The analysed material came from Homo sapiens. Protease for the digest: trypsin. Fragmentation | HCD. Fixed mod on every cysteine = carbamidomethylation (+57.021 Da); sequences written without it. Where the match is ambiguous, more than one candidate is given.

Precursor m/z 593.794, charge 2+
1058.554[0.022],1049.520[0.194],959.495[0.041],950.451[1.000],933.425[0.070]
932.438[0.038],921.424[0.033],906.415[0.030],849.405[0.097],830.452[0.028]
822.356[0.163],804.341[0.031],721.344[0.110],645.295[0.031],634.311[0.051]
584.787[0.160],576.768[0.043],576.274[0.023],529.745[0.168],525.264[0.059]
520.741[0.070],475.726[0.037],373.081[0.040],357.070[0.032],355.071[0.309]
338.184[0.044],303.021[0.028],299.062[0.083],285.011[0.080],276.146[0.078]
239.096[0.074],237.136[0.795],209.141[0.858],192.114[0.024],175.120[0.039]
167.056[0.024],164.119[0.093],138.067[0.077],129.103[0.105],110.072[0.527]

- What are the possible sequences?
  HVTQSGCNRK
Estimated probability: 99%

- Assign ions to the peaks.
  634.311 y5; 721.344 y6; 849.405 y7; 950.451 y8; 475.726 y8^2; 1049.520 y9; 525.264 y9^2; 237.136 b2; 338.184 b3; 520.741 b9^2; 129.103 y1-18; 932.438 y8-18; 933.425 y8-17; 209.141 a2; 584.787 prec-18^2; 110.072 imm. H